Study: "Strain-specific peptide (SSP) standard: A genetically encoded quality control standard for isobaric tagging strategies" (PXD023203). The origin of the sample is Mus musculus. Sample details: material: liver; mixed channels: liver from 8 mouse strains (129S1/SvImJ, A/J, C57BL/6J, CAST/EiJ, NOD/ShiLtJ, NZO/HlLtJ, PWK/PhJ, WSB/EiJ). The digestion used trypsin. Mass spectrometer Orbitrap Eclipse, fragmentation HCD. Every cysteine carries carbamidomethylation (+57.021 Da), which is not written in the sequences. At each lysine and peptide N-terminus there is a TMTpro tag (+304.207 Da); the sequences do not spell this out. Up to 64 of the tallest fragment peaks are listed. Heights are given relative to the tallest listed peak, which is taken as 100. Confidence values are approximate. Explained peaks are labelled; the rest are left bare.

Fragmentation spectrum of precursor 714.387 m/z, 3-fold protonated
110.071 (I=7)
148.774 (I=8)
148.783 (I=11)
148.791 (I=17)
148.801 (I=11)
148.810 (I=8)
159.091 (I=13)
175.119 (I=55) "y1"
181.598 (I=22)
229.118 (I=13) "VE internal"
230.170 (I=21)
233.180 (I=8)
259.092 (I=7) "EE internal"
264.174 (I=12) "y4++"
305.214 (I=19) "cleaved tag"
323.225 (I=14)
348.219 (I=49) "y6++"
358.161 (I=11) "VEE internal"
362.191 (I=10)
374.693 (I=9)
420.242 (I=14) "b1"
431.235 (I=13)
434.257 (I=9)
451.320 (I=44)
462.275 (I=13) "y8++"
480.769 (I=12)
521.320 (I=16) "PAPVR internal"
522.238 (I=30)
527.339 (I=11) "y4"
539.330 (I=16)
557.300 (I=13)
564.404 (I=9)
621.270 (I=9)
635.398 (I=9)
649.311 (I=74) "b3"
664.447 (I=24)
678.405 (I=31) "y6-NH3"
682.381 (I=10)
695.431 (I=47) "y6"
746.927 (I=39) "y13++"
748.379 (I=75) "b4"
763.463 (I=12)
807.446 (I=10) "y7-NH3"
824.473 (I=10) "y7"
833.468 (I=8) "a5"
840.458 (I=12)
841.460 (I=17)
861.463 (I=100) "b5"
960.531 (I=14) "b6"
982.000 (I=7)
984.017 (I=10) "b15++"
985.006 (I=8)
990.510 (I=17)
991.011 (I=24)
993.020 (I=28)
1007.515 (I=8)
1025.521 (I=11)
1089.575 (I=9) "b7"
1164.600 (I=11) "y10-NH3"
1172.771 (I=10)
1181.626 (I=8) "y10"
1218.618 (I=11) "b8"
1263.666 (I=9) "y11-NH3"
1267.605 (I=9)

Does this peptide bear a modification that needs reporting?
Nope.

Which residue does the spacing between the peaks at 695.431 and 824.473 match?
The observed gap, 129.042, agrees with the residue mass of glutamate (E), 129.043.

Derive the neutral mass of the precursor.
(m/z − 1.00728) × 3 = 2140.139 Da.

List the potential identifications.
- DNDVLVEEVEPAPVRR (0.99)

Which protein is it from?
Bile salt export pump (Abcb11, Q9QY30), residues 728 to 743.